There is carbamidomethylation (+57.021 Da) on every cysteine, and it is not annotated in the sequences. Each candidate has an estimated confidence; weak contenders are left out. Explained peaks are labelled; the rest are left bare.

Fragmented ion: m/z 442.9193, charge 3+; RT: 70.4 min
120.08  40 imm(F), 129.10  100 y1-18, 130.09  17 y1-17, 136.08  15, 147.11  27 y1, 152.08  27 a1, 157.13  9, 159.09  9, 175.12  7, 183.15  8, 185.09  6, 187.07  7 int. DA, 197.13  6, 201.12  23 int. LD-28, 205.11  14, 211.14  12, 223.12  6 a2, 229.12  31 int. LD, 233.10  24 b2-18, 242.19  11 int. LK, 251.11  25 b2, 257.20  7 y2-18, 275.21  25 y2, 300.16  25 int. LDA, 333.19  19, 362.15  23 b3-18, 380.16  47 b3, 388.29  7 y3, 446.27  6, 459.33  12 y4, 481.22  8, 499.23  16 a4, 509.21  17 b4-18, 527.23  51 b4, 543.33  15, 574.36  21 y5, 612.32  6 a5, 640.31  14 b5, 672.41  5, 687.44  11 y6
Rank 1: [Acetyl]-HAEFILDALKK [0.90]
Formula: C62H99N15O17
Mass error: +1.3 ppm
Explained intensity: 82%
Bonds covered: 9 of 10
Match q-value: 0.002
Source protein: TldD/PmbA family protein (TDE_1292, Q73N63)
Residues: 9-19

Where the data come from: The sample under study is from Treponema denticola ATCC 35405. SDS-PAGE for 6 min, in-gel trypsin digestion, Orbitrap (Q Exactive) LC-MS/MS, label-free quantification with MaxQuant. Conditions of this sample: strain: ATCC 35405. The digest was prepared with trypsin. Spectra from Q Exactive, fragmentation method HCD.